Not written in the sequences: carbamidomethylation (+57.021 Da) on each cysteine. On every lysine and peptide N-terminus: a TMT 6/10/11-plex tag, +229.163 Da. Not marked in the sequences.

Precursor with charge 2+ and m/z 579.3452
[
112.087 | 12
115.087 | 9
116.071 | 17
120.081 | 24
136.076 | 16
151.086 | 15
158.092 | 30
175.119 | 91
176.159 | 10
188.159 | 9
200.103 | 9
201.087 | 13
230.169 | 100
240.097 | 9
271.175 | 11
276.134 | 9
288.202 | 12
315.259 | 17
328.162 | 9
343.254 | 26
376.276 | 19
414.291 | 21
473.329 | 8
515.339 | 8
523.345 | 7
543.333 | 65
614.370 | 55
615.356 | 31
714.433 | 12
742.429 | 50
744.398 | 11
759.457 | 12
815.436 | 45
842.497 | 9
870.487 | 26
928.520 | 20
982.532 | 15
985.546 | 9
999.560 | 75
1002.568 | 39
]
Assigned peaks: 175.119 y1, 288.202 y2, 615.356 y5, 744.398 y6, 815.436 y7, 343.254 b1, 414.291 b2, 543.333 b3, 614.370 b4, 742.429 b5, 870.487 b6, 158.092 y1-NH3, 271.175 y2-NH3, 315.259 a1, 515.339 a3, 714.433 a5, 842.497 a6, 200.103 internal AQ, 201.087 internal AE, 328.162 internal AQQ, 112.087 R-NH3 immonium, 230.169 whole tag
Leading candidate: LAEAQQLR
Confidence: firm, 99%
Could also be: none in contention
Mods: only the fixed ones
Monoisotopic mass: 1156.6767 Da
Mass error: -0.7 ppm
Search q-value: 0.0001
Protein: dihydrolipoyllysine-residue acetyltransferase (Dlat, Q9VM14)
Position in protein: 234-241
Species: Drosophila melanogaster
Measured neutral mass: 1156.676 Da
Order not shown by the fragments: none

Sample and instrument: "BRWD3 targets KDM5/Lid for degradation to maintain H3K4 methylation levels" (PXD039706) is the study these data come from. organism=Drosophila melanogaster. Experimental condition: material: embryos; time: 18-24 h after egg laying; extract: anti-HA immunoprecipitation; mixed conditions: BRWD3-HA IP and Oregon-R control IP, 3 replicates each. The digest was prepared with trypsin. Fragment spectra were generated by HCD and measured on Orbitrap Fusion.